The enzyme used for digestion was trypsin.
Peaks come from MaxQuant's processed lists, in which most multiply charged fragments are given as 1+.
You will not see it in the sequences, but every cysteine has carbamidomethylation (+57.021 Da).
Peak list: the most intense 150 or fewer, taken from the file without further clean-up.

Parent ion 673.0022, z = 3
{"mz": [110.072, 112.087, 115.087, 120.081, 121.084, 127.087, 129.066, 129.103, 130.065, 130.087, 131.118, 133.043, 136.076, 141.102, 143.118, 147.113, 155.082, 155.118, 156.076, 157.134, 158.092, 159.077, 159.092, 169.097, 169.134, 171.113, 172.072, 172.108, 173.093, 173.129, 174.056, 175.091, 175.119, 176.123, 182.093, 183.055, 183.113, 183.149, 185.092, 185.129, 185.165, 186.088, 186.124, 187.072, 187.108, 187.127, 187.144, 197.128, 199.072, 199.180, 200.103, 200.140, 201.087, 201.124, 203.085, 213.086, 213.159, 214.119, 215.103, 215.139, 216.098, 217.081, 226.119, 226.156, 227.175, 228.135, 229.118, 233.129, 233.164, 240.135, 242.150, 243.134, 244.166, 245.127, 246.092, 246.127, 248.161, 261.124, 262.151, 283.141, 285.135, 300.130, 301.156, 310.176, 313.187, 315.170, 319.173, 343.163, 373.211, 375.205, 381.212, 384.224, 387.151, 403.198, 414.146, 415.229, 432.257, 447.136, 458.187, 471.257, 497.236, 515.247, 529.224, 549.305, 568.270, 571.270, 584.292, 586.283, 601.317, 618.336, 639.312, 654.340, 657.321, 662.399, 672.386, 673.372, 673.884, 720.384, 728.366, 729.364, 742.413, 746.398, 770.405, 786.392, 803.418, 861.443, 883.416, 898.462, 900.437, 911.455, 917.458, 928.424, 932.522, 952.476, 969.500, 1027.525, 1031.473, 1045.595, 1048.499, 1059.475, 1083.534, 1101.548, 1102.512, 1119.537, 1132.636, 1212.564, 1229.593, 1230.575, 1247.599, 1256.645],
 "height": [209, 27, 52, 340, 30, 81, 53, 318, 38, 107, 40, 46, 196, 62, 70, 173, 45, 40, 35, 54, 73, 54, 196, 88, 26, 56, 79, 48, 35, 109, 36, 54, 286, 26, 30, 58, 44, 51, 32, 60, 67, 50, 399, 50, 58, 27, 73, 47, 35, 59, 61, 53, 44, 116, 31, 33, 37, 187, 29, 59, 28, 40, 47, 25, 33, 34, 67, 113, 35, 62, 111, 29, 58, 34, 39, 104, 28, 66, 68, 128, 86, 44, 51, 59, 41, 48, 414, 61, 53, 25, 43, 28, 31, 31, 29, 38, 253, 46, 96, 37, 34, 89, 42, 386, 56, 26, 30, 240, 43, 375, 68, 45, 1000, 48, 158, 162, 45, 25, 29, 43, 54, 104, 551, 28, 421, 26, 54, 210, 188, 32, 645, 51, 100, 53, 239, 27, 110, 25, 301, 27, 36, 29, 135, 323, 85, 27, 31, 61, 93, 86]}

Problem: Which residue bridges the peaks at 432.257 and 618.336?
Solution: The gap equals 186.079 and corresponds to tryptophan (W), which has a residue mass of 186.079.

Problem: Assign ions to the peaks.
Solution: R-17 immonium (112.087), internal LG-28 (143.118), internal AI-28 (157.134), y1-17 (158.092), internal AD-28 (159.077), W immonium (159.092), internal LG (171.113), internal NG (172.072), internal QA-28 (172.108), internal AE-28 (173.093), internal AM-28 (175.091), y1 (175.119), y1 isotope (176.123), b2-17 (183.113), b4-17^2 (185.092), internal AI (185.129), internal GQ (186.088), internal AD (187.072), internal QA (200.103), b2 (200.140), internal AE (201.087), internal AM (203.085), internal IQ (242.150), y2-17 (245.127), internal MN (246.092), y2 (262.151), b6-17^2 (285.135), internal NGQ (300.130), internal AIQ (313.187), b3 (315.170), y3 (319.173), internal AEAA (343.163), internal AAIQ (384.224), internal ADAE (387.151), y4-17 (415.229), y4 (432.257), b5-18 (497.236), b5 (515.247), b6-18 (568.270), b6 (586.283), y5 (618.336), b7-18 (639.312), b7 (657.321), y6-17 (729.364), a8 (742.413), y6 (746.398), b8 (770.405), y7-17 (786.392), y7 (803.418), b9 (898.462), y8-17 (900.437), y8 (917.458), b10-17 (952.476), b10 (969.500), y9-17 (1031.473), y9 (1048.499), y10-17 (1102.512), y10 (1119.537), y11-18 (1229.593), y11-17 (1230.575), y11 (1247.599)

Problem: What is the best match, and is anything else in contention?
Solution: KADAEAAIQAMNGQWLGSR (0.99)

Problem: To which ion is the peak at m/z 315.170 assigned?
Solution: The peak at m/z 315.170 belongs to b3, i.e. the first 3 residues (KAD), charge 1+.